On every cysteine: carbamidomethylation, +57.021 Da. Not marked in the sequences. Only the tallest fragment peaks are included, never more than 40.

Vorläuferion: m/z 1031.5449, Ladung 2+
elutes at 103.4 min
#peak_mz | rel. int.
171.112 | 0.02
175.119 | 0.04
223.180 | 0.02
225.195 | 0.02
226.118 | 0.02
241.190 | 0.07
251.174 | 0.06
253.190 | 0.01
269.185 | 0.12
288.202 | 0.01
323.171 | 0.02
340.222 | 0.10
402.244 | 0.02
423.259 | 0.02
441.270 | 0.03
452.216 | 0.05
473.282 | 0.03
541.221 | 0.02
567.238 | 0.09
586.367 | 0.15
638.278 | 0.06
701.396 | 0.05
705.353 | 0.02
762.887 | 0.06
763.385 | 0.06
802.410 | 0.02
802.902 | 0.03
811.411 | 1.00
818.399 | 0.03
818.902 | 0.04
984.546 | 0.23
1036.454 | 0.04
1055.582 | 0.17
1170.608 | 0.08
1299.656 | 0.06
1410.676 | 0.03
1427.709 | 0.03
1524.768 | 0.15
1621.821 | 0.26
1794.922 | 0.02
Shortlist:
#1 [+42.0106]-ILATPPQEDAPSVDIANIR	very high
Elemental formula: C90H148N24O31
Theoretical neutral mass: 2061.0742 Da
Precursor mass error: +0.5 ppm
Backbone bonds with an ion: 15 of 18
Protein: Transketolase (TKT, P29401)
Organism: Homo sapiens
Order taken from the database: I1-L2, P11-V13
Assigned peaks:
mz,ion
811.411,y15^2
1621.821,y15
984.546,y9
1055.582,y10
1524.768,y14
586.367,y5
269.185,b2
340.222,b3
567.238,int PPQED
1170.608,y11
241.190,a2
763.385,y14^2 M+1
638.278,int PPQEDA
762.887,y14^2
1299.656,y12
251.174,b2-H2O
701.396,y6
452.216,int PPQE
175.119,y1
1427.709,y13
441.270,b4
473.282,y4
1410.676,y13-NH3
802.902,y15-NH3^2
226.118,int PQ
802.410,y15-H2O^2
323.171,int PPQ
423.259,b4-H2O
402.244,y3
541.221,int PQEDA
705.353,y13-H2O^2
288.202,y2

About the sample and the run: The analysed material came from Homo sapiens. The sample: material: monocyte culture supernatant (secretome); method: SDS-PAGE in-gel digest, nanoLC-MS/MS Q Exactive HCD, label-free. Proteins were subjected to digestion with trypsin. Note that fragmentation was by HCD.